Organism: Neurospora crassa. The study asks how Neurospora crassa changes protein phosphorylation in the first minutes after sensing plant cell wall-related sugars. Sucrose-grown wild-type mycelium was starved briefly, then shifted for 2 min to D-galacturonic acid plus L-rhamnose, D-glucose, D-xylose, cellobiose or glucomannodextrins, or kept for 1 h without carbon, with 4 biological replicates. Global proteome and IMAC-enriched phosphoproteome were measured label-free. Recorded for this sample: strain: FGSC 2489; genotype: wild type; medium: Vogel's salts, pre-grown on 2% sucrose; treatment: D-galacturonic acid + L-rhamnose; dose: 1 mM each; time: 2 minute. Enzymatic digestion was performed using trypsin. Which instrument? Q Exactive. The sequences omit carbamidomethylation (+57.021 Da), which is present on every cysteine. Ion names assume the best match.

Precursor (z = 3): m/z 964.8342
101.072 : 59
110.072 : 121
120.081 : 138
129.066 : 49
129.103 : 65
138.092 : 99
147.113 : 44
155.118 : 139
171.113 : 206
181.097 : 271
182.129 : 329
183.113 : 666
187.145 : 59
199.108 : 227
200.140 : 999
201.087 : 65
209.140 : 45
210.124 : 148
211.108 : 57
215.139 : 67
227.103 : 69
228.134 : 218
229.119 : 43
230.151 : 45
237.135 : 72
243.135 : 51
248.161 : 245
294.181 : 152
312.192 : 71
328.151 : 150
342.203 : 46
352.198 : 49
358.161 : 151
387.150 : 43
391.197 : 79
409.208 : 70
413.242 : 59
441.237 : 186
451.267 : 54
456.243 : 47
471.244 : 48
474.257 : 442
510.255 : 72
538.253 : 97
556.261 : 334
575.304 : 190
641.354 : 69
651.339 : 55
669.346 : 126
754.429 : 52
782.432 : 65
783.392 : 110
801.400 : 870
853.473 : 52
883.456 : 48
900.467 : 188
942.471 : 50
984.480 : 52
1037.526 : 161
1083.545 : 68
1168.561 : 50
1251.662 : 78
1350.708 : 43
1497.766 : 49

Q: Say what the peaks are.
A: y_1 +K = 147.11, y_2 +T = 248.16, y_4 +PE = 474.26, y_5 +T = 575.30, y_7 +PE = 801.40, y_8 +V = 900.47, y_9 +H = 1037.53, y_11 +TL = 1251.66, y_17^2+ = 942.47, b_2 +QV = 228.13, b_7 = 783.39, y_1-18 = 129.10, y_2-18 = 230.15, y_4-18 = 456.24, y_4-17^2+ = 229.12, b_2-18 = 210.12, b_2-17 = 211.11, b_4-17 = 409.21, b_6-17 = 651.34, a_1 = 101.07, a_2 = 200.14, int. PT-28 = 171.11, int. PT-18 = 181.10, int. TL-28 = 187.15, int. PT = 199.11, int. AE = 201.09, int. HV-28 = 209.14, int. TL = 215.14, int. PE = 227.10, int. HV = 237.14, int. LE = 243.14, int. PTL-18 = 294.18, int. PTL = 312.19, int. PET = 328.15, int. DLL = 342.20, int. TLH = 352.20, int. LED = 358.16, int. AEAD = 387.15, int. DLLA = 413.24, int. PTLE = 441.24, int. VTLH = 451.27, int. LEDL = 471.24, int. PTLED = 556.26, int. PTLEDL = 669.35, immonium H = 110.07, immonium F = 120.08

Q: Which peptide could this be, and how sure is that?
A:
- QVPTLEDLLAEADFVTLHVPETPETK (confident, 99%)

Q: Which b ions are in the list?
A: b2 and b7.

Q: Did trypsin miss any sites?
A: Missed cleavages: none.